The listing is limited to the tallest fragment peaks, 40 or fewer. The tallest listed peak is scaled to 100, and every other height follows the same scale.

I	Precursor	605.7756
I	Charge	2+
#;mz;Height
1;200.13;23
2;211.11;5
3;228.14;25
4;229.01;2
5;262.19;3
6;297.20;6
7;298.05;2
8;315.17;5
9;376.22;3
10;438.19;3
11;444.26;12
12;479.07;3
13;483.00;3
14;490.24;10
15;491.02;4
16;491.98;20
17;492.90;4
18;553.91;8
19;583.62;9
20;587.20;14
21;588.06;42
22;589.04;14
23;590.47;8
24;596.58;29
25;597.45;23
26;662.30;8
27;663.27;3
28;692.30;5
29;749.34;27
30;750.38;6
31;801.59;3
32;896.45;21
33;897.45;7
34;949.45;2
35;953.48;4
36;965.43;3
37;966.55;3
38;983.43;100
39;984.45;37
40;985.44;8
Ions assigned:
262.19 y2 +SR
376.22 y3 +N
490.24 y4 +N
662.30 y5 +D[Carbamidomethyl]
749.34 y6 +S
896.45 y7 +F
983.43 y8 +S
228.14 b2 +NI
315.17 b3 +S
949.45 b8
965.43 y8-H2O
966.55 y8-NH3
211.11 b2-NH3
297.20 b3-H2O
444.26 b4-H2O
200.13 a2
596.58 precursor-H2O++
663.27 y5 M+1
750.38 y6 M+1
897.45 y7 M+1
984.45 y8 M+1
Peptide call: NISFSD[Carbamidomethyl]NNSR
Certainty: very likely
Formula: C48H75N17O20
Precursor mass error: -0.6 ppm
Share of listed intensity explained: 65%
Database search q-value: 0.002
Protein match: SWI/SNF chromatin-remodeling complex subunit SWI1 (SWI1, P09547)
Protein positions: 927-936
Precursor neutral mass: 1209.537 Da

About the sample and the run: Biological source: Saccharomyces cerevisiae. The protease used was trypsin. MS used: Orbitrap Fusion. Fragment m/z values are accurate only to about 0.5.